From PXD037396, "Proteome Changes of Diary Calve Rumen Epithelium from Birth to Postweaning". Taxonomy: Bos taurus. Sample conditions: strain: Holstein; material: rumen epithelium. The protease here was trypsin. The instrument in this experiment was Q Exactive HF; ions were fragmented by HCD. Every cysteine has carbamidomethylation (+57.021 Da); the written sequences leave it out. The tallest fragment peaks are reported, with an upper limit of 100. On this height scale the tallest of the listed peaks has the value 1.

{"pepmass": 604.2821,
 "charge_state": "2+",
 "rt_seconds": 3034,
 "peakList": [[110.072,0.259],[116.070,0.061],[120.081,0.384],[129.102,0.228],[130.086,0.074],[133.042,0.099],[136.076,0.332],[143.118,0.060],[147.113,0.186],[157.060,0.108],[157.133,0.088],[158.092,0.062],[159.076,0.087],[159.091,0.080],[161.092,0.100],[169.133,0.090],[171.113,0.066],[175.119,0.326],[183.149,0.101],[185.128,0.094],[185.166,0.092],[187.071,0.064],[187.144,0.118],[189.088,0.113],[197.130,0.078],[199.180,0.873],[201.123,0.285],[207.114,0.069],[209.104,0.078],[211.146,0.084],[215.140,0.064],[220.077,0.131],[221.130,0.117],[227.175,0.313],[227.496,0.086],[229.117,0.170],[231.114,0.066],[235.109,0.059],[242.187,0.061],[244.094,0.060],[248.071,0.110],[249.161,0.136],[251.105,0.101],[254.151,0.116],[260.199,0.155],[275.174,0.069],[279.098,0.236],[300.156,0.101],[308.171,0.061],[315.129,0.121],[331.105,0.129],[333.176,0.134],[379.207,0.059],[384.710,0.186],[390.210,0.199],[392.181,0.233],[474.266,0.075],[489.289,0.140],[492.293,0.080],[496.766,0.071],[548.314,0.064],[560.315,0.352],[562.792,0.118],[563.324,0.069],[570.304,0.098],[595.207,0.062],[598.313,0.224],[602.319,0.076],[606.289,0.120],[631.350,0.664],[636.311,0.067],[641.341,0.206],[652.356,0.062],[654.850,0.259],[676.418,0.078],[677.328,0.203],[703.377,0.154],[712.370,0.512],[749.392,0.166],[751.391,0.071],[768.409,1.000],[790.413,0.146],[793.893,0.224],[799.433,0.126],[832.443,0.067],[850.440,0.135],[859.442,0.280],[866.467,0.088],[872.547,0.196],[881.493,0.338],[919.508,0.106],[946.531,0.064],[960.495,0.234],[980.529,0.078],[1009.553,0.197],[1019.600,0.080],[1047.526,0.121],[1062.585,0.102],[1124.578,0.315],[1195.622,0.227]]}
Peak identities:
175.119 y1 +R
570.304 y4 +FFT
641.341 y5 +A
859.442 y7 +FA
960.495 y8 +T
1047.526 y9 +S
248.071 b2 +CS
158.092 y1-NH3
331.105 b3-H2O
133.042 a1
220.077 a2
120.081 imm. F
Best match: CSTFAAFFTR
Conf.: probable, 95%
Modified residues: only the fixed ones | Chemical formula: C55H78N14O15S | Precursor error: +0.4 ppm | Residues whose order the peaks leave open: F4-A5, F7-T9